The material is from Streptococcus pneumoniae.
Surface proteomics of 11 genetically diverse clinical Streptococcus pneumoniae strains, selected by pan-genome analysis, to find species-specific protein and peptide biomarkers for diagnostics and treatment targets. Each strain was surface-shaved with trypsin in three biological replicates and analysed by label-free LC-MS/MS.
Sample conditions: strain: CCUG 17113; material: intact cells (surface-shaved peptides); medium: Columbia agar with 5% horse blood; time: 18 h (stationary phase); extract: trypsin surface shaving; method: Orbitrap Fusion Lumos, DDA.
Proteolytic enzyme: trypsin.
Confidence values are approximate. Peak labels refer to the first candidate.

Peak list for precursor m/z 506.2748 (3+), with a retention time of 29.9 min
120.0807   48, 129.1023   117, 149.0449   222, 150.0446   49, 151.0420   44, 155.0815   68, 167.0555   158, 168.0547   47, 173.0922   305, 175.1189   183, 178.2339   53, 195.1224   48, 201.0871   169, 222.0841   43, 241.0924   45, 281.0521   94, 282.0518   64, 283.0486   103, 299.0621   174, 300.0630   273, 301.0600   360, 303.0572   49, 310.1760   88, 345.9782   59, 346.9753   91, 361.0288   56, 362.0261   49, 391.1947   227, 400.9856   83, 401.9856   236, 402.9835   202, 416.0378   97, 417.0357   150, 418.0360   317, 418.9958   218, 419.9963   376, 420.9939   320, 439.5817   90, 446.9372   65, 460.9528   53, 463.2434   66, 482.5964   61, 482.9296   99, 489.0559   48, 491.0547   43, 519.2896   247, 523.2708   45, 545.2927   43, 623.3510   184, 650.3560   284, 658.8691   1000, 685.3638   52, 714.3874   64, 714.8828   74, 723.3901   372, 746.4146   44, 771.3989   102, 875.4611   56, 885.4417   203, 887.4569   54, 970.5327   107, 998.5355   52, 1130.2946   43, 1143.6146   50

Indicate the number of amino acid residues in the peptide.
Residue count: 13.

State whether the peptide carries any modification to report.
No modification to report.

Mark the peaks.
175.1189 → y1 +R
391.1947 → y3 +TD
519.2896 → y4 +K
746.4146 → y6 +NI
875.4611 → y7 +E
623.3510 → y10++ +TRL
658.8691 → y11++ +A
439.5817 → y11+++
723.3901 → y12++ +E
482.5964 → y12+++
201.0871 → b2 +AE
771.3989 → b7
885.4417 → b8 +N
998.5355 → b9 +I
970.5327 → y8-H2O
650.3560 → y11-NH3++
714.3874 → y12-H2O++
714.8828 → y12-NH3++
173.0922 → a2
482.9296 → y12+++ iso1

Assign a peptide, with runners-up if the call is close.
AEATRLENIKTDR - high, 99%